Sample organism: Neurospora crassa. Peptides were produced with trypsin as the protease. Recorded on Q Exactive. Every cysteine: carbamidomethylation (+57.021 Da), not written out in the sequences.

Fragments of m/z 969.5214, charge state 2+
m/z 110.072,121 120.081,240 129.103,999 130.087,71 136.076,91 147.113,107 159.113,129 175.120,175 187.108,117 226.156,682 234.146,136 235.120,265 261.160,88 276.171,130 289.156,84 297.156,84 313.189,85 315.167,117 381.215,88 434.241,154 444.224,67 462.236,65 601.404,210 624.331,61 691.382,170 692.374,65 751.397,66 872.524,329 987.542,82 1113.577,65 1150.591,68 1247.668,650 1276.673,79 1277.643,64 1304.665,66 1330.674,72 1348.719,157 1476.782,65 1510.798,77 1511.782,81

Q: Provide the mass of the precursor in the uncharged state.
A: Evaluating 2 × (m/z − 1.00728) gives 1937.028 Da.

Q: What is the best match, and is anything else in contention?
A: SVAGFKTPYDGVDTVLIR - 99%

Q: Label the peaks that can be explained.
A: 120.081 [F immonium], 136.076 [Y immonium], 159.113 [a2+], 175.120 [y1+], 187.108 [b2+], 276.171 [internal FK], 297.156 [b4-H2O+], 315.167 [b4+], 434.241 [a5+], 444.224 [b5-H2O+], 462.236 [b5+], 601.404 [y5+], 624.331 [y11++], 691.382 [b7+], 872.524 [y8+], 987.542 [y9+], 1150.591 [y10+], 1247.668 [y11+], 1330.674 [y12-H2O+], 1348.719 [y12+], 1476.782 [y13+]

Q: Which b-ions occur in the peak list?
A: b2, b4, b5 and b7.

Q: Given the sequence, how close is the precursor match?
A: Error +1.2 ppm vs. calculated m/z 969.5202.

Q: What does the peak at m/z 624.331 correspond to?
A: m/z: 624.331 | Ion: y11++ | Description: the last 11 residues (PYDGVDTVLIR), charge 2+

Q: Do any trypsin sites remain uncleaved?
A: 1, located after K6.